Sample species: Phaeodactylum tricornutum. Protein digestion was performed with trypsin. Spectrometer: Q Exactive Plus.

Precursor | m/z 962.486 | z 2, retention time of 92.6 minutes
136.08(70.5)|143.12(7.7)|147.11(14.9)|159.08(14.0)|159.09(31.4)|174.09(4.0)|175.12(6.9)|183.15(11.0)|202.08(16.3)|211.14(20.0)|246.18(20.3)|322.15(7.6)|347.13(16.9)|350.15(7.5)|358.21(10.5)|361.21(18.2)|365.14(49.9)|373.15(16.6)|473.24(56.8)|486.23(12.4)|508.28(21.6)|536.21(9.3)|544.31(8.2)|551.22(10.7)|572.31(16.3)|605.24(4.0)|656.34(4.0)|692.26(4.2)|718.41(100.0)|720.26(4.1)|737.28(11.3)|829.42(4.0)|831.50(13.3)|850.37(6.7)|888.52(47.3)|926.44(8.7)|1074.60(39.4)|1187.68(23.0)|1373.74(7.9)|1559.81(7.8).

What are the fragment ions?
147.11 (y1), 246.18 (y2), 361.21 (y3), 508.28 (y4), 718.41 (y6), 831.50 (y7), 888.52 (y8), 1074.60 (y9), 1187.68 (y10), 1373.74 (y11), 1559.81 (y12), 202.08 (b2), 365.14 (b3), 551.22 (b4), 737.28 (b5), 850.37 (b6), 347.13 (b3-H2O), 720.26 (b5-NH3), 174.09 (a2), 183.15 (internal LP-CO), 211.14 (internal LP), 322.15 (internal YW-CO), 350.15 (internal YW), 358.21 (internal PLF), 373.15 (internal WE(cam)), 473.24 (internal PLFD), 486.23 (internal WE(cam)L), 536.21 (internal YWE(cam)), 572.31 (internal PLFDV), 136.08 (Y immonium), 159.09 (W immonium)

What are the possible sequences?
NSYWE(cam)LWGLPLFDVK
Reliability: good, 90%
Runners-up: nothing close

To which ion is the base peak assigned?
m/z 718.41 = y6; the last 6 residues (PLFDVK), charge 1+.

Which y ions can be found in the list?
y1, y2, y3, y4, y6, y7, y8, y9, y10, y11 and y12.

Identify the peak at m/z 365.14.
The annotation at m/z 365.14 is b3, which stands for the first 3 residues (NSY), charge 1+.